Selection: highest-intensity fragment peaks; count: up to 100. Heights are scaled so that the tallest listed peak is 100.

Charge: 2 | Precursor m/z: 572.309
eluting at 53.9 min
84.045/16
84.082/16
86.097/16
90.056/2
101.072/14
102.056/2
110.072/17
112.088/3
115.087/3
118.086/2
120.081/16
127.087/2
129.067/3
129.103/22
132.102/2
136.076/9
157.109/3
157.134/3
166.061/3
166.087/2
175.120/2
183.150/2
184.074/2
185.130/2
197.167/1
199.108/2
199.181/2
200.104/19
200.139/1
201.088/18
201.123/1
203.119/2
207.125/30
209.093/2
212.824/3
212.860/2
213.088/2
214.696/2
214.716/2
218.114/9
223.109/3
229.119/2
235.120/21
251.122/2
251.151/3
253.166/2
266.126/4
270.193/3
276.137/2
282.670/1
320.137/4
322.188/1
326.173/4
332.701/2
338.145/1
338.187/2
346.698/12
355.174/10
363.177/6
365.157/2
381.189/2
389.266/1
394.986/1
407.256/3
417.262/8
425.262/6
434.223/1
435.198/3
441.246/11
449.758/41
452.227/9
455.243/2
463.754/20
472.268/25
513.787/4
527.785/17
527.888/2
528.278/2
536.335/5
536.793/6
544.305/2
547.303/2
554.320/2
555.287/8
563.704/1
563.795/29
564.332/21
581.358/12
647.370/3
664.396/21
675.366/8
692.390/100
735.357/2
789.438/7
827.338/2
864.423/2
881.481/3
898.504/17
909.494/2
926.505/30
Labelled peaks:
y1 +A 90.056
y2 +Q 218.114
y3 +H 355.174
y4 +P 452.227
b2 +RL 270.193
b3 +F 417.262
b4 +F 564.332
b4(2+) 282.670
b5 +Q 692.390
b5(2+) 346.698
b6 +P 789.438
b7 +H 926.505
b7(2+) 463.754
b8(2+) +Q 527.785
y2-H2O 200.104
y2-NH3 201.088
y3-NH3 338.145
y4-NH3 435.198
b2-NH3 253.166
b4-NH3 547.303
b5-NH3 675.366
b5-NH3(2+) 338.187
b7-NH3(2+) 455.243
a3 389.266
a4 536.335
a5 664.396
a7 898.504
precursor-NH3(2+) 563.795
int(PH-CO) 207.125
int(PH) 235.120
int(HQ) 266.126
int(FQ) 276.137
int(QPH) 363.177
imm(Q-NH3) 84.045
imm(L/I) 86.097
imm(Q) 101.072
imm(H) 110.072
imm(R-NH3) 112.088
imm(F) 120.081
Best hit: RLFFQPHQA
P(correct): 0.99
Modified residues: none | Theoretical neutral mass: 1142.5985 Da | Intensity explained: 66% | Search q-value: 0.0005 | Organism: Homo sapiens | Measured neutral mass: 1142.603 Da

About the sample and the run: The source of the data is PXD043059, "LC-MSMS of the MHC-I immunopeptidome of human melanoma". The sample was prepared from Homo sapiens. Recorded for this sample: extract: MHC class I immunoprecipitated peptides. No digest: the peptides were measured without adding a protease. Acquired on orbitrap.